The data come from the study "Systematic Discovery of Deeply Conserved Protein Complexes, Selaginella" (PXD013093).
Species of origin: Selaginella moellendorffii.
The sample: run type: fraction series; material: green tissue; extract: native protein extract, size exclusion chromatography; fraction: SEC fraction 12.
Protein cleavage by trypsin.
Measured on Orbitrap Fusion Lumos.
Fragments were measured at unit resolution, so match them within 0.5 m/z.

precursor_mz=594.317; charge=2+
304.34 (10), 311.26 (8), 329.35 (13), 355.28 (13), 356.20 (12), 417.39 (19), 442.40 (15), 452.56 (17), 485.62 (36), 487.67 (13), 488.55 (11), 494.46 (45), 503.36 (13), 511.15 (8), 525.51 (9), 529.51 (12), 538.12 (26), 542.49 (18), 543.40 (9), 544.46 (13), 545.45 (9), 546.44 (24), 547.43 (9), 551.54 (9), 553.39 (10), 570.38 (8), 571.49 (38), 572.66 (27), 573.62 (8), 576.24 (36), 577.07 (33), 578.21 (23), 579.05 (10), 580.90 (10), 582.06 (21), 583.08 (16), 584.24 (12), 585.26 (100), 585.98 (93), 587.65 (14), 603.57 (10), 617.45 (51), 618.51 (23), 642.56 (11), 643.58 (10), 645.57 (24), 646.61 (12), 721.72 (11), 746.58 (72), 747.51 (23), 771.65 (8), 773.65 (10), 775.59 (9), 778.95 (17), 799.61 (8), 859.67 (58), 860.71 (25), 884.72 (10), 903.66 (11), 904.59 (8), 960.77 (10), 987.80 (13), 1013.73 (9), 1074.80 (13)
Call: ISQLEAELER
Assignment confidence: secure
Other candidates: none
Mods: none
Chemical formula: C50H86N14O19
Explained intensity: 48%
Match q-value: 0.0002
Order taken from the database: none
Marked peaks: 304.34 -> y2 +ER | 417.39 -> y3 +L | 546.44 -> y4 +E | 617.45 -> y5 +A | 746.58 -> y6 +E | 859.67 -> y7 +L | 494.46 -> y8^2 +Q | 1074.80 -> y9 +S | 538.12 -> y9^2 | 329.35 -> b3 +ISQ | 442.40 -> b4 +L | 571.49 -> b5 +E | 642.56 -> b6 +A | 771.65 -> b7 +E | 884.72 -> b8 +L | 1013.73 -> b9 +E | 311.26 -> b3-H2O | 553.39 -> b5-H2O | 585.26 -> p-H2O^2 | 547.43 -> y4 isotope | 618.51 -> y5 isotope | 747.51 -> y6 isotope | 860.71 -> y7 isotope